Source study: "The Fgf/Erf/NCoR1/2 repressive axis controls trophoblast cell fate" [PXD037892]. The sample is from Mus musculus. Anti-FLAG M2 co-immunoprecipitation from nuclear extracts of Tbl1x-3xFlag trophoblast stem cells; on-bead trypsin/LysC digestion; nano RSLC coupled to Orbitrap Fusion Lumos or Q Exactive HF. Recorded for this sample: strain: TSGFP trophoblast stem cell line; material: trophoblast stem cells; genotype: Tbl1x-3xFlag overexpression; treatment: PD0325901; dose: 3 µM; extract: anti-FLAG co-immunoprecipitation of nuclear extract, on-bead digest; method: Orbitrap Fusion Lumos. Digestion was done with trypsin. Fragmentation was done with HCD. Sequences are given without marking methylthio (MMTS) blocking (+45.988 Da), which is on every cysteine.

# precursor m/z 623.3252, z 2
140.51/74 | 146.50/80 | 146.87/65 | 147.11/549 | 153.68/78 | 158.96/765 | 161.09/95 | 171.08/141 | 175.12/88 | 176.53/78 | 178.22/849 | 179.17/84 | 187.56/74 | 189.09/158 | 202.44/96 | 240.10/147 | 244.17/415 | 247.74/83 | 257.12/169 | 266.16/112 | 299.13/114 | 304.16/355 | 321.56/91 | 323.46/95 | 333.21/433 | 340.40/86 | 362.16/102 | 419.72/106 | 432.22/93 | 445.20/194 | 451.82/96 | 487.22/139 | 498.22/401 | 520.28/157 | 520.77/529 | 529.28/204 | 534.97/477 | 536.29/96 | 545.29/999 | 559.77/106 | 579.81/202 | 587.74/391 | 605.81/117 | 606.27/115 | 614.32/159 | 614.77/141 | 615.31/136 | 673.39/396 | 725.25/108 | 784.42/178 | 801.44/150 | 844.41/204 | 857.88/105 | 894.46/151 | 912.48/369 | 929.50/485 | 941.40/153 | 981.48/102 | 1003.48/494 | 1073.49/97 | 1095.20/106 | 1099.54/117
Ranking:
* STQQQKPDSVK	99%
Modifications: none | Elemental formula: C51H88N16O20 | Mass error: -0.2 ppm | Intensity explained: 43% | Measured neutral mass: 1244.636 Da
Fragment annotation: 545.29: y5 | 147.11: y1 | 520.77: y9-17^2+ | 929.50: y8 | 333.21: y3 | 673.39: y6 | 912.48: y8-17 | 529.28: y9^2+ | 579.81: y10^2+ | 445.20: b4 | 784.42: y7-17 | 257.12: int QQ | 614.32: parent-18^2+ | 189.09: b2 | 520.28: y9-18^2+ | 801.44: y7 | 171.08: b2-18 | 1099.54: b10 | 299.13: b3-18 | 161.09: a2